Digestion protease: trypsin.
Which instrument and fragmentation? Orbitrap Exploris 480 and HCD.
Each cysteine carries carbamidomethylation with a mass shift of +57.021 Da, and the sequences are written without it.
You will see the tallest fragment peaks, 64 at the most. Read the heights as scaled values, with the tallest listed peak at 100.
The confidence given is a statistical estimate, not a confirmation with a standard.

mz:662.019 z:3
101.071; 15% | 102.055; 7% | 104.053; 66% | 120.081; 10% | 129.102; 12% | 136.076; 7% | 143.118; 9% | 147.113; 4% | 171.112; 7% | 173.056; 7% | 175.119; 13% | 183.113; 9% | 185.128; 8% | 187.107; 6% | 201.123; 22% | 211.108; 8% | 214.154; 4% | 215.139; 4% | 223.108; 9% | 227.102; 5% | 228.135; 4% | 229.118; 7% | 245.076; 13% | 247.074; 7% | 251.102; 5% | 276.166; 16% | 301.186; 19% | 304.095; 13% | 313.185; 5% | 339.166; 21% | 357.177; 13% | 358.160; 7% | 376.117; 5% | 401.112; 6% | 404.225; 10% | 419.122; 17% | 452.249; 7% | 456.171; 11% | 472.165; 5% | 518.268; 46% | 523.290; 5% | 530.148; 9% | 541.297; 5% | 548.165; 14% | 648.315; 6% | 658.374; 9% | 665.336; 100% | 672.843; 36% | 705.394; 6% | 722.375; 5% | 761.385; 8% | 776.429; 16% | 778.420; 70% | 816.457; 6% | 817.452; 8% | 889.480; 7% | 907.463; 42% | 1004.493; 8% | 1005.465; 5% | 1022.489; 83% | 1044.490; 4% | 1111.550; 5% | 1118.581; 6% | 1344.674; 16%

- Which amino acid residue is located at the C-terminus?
  Lysine (K)

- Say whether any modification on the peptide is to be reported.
  No modifications to list.

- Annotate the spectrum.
  147.11: y1, 301.19: y3, 705.39: y6, 776.43: y7, 1118.58: y10, 1344.67: y12, 672.84: y12^2+, 722.38: y13^2+, 229.12: b2, 357.18: b3, 541.30: b5, 129.10: y1-18, 187.11: y2-17, 211.11: b2-18, 339.17: b3-18, 452.25: b4-18, 523.29: b5-18, 102.06: a1, 201.12: a2, 313.19: internal QIA, 456.17: internal PEND, 101.07: Q immonium, 120.08: F immonium

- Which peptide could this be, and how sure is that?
  EVQIAVPENDIAEFKPGK
Confidence: 99%

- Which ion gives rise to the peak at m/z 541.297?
  At m/z 541.297: b5, corresponding to the first 5 residues (EVQIA), charge 1+.

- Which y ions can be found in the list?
  y1, y3, y6, y7, y10, y12 and y13.

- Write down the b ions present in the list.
  b2, b3 and b5.